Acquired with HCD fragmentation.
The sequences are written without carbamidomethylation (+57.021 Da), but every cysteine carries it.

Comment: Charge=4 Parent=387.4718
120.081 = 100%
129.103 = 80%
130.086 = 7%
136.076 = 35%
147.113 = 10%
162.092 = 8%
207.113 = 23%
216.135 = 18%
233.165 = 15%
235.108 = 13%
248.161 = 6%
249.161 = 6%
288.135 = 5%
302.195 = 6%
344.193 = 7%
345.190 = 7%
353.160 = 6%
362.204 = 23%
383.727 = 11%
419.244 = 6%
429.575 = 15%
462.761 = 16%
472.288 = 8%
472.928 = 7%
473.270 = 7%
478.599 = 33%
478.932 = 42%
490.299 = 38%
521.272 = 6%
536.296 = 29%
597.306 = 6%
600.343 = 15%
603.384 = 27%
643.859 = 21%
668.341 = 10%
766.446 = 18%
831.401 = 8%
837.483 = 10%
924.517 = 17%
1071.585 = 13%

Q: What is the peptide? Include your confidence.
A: IFSKFSAYIKNTK, near certain

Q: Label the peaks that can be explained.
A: imm F at 120.081, y1-H2O+ at 129.103, y1-NH3+ at 130.086, imm Y at 136.076, y1+ at 147.113, FS-CO internal at 207.113, SK internal at 216.135, a2+ at 233.165, FS internal at 235.108, y2+ at 248.161, y5++ at 302.195, y3-H2O+ at 344.193, y3+ at 362.204, y6++ at 383.727, y7++ at 419.244, y11+++ at 429.575, y8++ at 462.761, y4-H2O+ at 472.288, y4-NH3+ at 473.270, y12+++ at 478.599, y12+++ 13C at 478.932, y4+ at 490.299, y9++ at 536.296, y10++ at 600.343, y5+ at 603.384, y11++ at 643.859, y6+ at 766.446, y7+ at 837.483, y8+ at 924.517, y9+ at 1071.585

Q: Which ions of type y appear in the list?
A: y1, y2, y3, y4, y5, y6, y7, y8, y9, y10, y11 and y12.

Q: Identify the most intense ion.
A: m/z: 120.081 | Ion: imm F | Description: the immonium ion of phenylalanine